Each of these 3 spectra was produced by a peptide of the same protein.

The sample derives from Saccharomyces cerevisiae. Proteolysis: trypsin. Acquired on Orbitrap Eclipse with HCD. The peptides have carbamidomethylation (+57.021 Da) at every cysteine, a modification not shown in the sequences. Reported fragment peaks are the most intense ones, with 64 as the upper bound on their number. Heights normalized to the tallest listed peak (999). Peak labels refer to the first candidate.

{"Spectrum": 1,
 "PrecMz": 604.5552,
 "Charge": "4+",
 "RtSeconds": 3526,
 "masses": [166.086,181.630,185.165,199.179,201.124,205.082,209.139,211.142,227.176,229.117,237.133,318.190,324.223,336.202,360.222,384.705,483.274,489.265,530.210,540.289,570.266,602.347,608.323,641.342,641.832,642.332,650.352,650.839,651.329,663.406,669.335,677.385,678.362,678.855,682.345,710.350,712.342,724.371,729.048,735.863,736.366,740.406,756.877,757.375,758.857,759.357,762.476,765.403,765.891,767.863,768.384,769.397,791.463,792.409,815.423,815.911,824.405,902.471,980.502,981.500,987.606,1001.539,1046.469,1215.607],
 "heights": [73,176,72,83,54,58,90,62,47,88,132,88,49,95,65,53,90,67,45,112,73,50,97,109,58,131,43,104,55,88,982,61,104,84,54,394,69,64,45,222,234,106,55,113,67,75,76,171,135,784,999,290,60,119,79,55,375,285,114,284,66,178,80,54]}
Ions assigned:
m/z 669.335: b(6)
m/z 767.863: y(13)^2+
m/z 710.350: y(12)^2+
m/z 824.405: y(14)^2+
m/z 902.471: y(7)
m/z 736.366: y(13)-CH4SO^2+ iso1
m/z 735.863: y(13)-CH4SO^2+
m/z 1001.539: y(8)
m/z 765.403: y(6)
m/z 237.133: b(2)
m/z 792.409: y(14)-CH4SO^2+
m/z 757.375: b(14)^2+
m/z 540.289: b(5)
m/z 641.342: a(6)
m/z 608.323: y(10)^2+
m/z 336.202: b(3)
m/z 209.139: a(2)
m/z 483.274: b(4)
m/z 229.117: int EV
m/z 318.190: b(3)-H2O
m/z 759.357: y(13)-NH3^2+
m/z 758.857: y(13)-H2O^2+
m/z 489.265: y(4)
m/z 360.222: y(3)
m/z 651.329: b(6)-H2O
m/z 201.124: int EV-CO
m/z 384.705: b(7)^2+
m/z 602.347: y(5)
Candidate peptides:
1. HVVFGEVLDGM(ox)DVVHYIENVK 99%

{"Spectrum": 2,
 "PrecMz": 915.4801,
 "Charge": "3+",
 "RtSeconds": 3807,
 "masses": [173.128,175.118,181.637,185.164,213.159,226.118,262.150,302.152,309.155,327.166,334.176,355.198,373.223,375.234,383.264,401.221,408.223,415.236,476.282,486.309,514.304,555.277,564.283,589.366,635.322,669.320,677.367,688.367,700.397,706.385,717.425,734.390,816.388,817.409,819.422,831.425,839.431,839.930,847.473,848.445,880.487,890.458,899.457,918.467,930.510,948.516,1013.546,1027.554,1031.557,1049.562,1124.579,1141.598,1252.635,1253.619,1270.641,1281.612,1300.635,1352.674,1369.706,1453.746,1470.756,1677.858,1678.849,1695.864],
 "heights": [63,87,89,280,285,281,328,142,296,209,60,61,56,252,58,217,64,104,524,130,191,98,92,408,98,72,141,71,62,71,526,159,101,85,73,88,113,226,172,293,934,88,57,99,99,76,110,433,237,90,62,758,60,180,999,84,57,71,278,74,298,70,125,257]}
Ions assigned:
m/z 1270.641: y(10)
m/z 880.487: y(7)
m/z 1141.598: y(9)
m/z 717.425: y(6)
m/z 476.282: y(4)
m/z 1027.554: y(8)
m/z 589.366: y(5)
m/z 262.150: y(2)
m/z 1470.756: y(12)
m/z 309.155: int TPQ-H2O
m/z 848.445: y(14)^2+
m/z 213.159: b(2)
m/z 226.118: int PQ
m/z 185.164: a(2)
m/z 1369.706: y(11)
m/z 1695.864: y(14)
m/z 375.234: y(3)
m/z 1031.557: b(10)-H2O
m/z 839.930: y(14)-NH3^2+
m/z 401.221: b(4)
m/z 327.166: int TPQ
m/z 514.304: b(5)
m/z 1253.619: y(10)-NH3
m/z 847.473: b(8)
m/z 734.390: b(7)
m/z 302.152: int MGL
m/z 677.367: b(6)
m/z 486.309: a(5)
m/z 1678.849: y(14)-NH3
m/z 839.431: y(14)-H2O^2+
m/z 930.510: b(9)-H2O
m/z 555.277: int PQTVE
m/z 1049.562: b(10)
m/z 175.118: y(1)
m/z 948.516: b(9)
m/z 669.320: int PQTVEN
m/z 1352.674: y(11)-NH3
m/z 1677.858: y(14)-H2O
m/z 1124.579: y(9)-NH3
m/z 700.397: y(6)-NH3
m/z 1252.635: y(10)-H2O
m/z 334.176: int GLY
m/z 373.223: a(4)
Candidate peptides:
1. IVMGLYGLTTPQTVENFYQLTISR 99%

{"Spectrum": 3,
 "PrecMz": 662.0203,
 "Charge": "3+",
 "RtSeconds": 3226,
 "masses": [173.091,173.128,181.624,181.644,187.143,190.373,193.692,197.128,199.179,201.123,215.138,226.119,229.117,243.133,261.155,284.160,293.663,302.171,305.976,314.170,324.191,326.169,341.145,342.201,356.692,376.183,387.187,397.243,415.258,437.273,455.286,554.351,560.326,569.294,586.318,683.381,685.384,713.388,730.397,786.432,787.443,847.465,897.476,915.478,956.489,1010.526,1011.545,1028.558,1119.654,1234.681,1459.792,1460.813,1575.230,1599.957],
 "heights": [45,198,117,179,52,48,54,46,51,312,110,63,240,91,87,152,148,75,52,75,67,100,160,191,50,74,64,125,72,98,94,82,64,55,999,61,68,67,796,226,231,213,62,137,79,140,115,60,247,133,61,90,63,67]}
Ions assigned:
m/z 586.318: y(5)
m/z 201.123: a(2)
m/z 229.117: b(2)
m/z 786.432: y(7)
m/z 342.201: b(3)
m/z 293.663: y(5)^2+
m/z 915.478: y(8)
m/z 1011.545: y(9)-NH3
m/z 215.138: int EL-CO
m/z 326.169: int PLD
m/z 437.273: b(4)-H2O
m/z 455.286: b(4)
m/z 243.133: int EL
m/z 261.155: y(2)
m/z 554.351: b(5)
m/z 956.489: b(9)
m/z 376.183: y(3)
m/z 685.384: y(6)
m/z 324.191: b(3)-H2O
m/z 387.187: int SGEL
m/z 897.476: y(8)-H2O
m/z 1028.558: y(9)
m/z 569.294: y(5)-NH3
m/z 197.128: int VP
Candidate peptides:
1. EVIIVESGELETVPLDNK 99%

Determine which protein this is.
Peptidyl-prolyl cis-trans isomerase D (CPR5, P35176).

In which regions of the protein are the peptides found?
IVMGLYGLTTPQTVENFYQLTISR (50-73), HVVFGEVLDGMDVVHYIENVK (157-177), EVIIVESGELETVPLDNK (187-204).

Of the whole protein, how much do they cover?
Sequence coverage: 63/225 residues, 28%.